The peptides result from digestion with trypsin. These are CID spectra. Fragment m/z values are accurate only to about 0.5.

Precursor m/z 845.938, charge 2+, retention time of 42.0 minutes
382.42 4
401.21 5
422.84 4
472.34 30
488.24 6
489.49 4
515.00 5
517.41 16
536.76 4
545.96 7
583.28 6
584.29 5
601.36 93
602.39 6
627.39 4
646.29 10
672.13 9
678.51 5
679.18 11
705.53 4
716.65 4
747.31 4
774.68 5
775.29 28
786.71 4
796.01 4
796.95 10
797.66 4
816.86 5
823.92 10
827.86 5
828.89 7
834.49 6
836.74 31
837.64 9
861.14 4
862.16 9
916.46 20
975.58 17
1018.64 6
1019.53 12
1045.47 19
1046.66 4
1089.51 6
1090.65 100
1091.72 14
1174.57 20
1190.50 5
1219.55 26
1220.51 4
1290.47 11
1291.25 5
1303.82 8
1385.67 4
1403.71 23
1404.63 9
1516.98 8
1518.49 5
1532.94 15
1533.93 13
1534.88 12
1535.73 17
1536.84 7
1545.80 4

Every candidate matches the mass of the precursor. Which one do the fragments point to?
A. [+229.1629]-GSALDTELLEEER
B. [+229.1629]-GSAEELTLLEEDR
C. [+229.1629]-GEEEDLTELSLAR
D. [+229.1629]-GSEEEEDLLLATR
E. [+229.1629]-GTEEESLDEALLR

E, sequence [+229.1629]-GTEEESLDEALLR. Ion matches (b and y): 4 for A, 4 for B, 2 for C, 3 for D and 18 for E.

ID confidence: 0.99
Fragment assignments: b8 at 1090.65, y5 at 601.36, p-H2O²⁺ at 836.74, y4 at 472.34, b5 at 775.29, b9 at 1219.55, b11 at 1403.71, y8 at 916.46, y10 at 1174.57, y9 at 1045.47, b7 at 975.58, b3 at 517.41, b8 iso1 at 1091.72, b10 at 1290.47, b4 at 646.29, b6 at 862.16, y11 at 1303.82, b12 at 1516.98, y5-H2O at 583.28, y5 iso1 at 602.39, y3 at 401.21, b9 iso1 at 1220.51, y9 iso1 at 1046.66, a5 at 747.31, b11-H2O at 1385.67